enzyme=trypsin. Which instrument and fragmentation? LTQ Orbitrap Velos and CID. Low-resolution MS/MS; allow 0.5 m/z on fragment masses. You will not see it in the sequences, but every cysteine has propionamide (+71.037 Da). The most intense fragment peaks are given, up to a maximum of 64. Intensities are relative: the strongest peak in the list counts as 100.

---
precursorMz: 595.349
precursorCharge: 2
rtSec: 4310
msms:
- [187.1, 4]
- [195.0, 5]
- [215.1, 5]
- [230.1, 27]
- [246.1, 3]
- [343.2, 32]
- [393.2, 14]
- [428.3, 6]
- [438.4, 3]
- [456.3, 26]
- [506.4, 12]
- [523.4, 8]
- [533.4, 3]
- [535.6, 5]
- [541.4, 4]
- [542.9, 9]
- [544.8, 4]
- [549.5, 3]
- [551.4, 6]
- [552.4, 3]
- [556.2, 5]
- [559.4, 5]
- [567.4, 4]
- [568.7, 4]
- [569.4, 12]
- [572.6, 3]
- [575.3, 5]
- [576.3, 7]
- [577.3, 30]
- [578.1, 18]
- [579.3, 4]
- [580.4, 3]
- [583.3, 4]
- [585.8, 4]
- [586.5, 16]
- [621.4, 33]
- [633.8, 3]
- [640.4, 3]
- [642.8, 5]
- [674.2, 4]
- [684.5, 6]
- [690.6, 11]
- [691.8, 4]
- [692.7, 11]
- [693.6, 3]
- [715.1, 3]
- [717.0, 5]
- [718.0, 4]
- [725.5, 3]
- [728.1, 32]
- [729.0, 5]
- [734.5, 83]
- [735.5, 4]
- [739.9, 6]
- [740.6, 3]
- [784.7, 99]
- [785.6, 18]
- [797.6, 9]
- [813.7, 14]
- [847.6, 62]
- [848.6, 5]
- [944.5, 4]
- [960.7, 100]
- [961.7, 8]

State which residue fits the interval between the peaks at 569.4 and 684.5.
A gap of 115.1 fits aspartate (D), residue mass 115.0.

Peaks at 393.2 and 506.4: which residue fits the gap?
The residue matching the gap of 113.2 is leucine or isoleucine (L/I), residue mass 113.1.

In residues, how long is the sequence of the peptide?
Residues: 10.

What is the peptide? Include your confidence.
TQLILDIFAR
Posterior probability: 99%
Other candidates: none

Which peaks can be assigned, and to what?
230.1 b2, 246.1 y2, 343.2 b3, 393.2 y3, 428.3 a4, 438.4 b4-H2O, 456.3 b4, 506.4 y4, 551.4 b5-H2O, 569.4 b5, 586.5 prec-H2O^2, 621.4 y5, 684.5 b6, 734.5 y6, 735.5 y6 M+1, 797.6 b7, 847.6 y7, 848.6 y7 M+1, 960.7 y8, 961.7 y8 M+1

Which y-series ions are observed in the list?
y2, y3, y4, y5, y6, y7 and y8.

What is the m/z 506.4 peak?
m/z 506.4 is y4: the last 4 residues (IFAR), charge 1+.